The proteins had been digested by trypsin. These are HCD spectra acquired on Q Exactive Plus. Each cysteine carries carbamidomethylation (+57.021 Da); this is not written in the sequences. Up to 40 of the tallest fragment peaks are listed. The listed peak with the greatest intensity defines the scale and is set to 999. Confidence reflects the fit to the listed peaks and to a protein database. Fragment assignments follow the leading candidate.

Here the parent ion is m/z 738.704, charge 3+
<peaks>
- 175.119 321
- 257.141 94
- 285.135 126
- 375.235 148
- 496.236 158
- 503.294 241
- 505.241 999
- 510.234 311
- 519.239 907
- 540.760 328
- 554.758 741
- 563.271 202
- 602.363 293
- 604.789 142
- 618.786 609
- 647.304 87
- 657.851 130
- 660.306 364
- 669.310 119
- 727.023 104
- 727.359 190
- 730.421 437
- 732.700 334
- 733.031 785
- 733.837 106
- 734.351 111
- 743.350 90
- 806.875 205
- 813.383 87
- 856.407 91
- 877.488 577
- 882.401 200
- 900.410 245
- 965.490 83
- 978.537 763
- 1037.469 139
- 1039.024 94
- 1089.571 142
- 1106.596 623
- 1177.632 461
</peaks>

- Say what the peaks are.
  y1 at 175.119, a2 at 257.141, b2 at 285.135, y3 at 375.235, y4 at 503.294, int. QTFQ at 505.241, b8-H2O^2+ at 510.234, b8^2+ at 519.239, b9^2+ at 554.758, y5 at 602.363, b10^2+ at 618.786, y11^2+ at 657.851, b11-H2O^2+ at 660.306, b11^2+ at 669.310, y6 at 730.421, precursor-H2O^3+ at 732.700, precursor-NH3^3+ at 733.031, b12-H2O^2+ at 733.837, b13^2+ at 806.875, b6 at 813.383, b14^2+ at 856.407, y7 at 877.488, b7-H2O at 882.401, b7 at 900.410, y16^2+ at 965.490, y8 at 978.537, b8 at 1037.469, y17^2+ at 1039.024, y9-NH3 at 1089.571, y9 at 1106.596, y10 at 1177.632

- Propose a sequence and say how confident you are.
  HFREWGSHAQTFQVQSIR
Confidence: 99%

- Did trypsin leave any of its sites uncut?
  Missed cleavage count: 1; located after R3.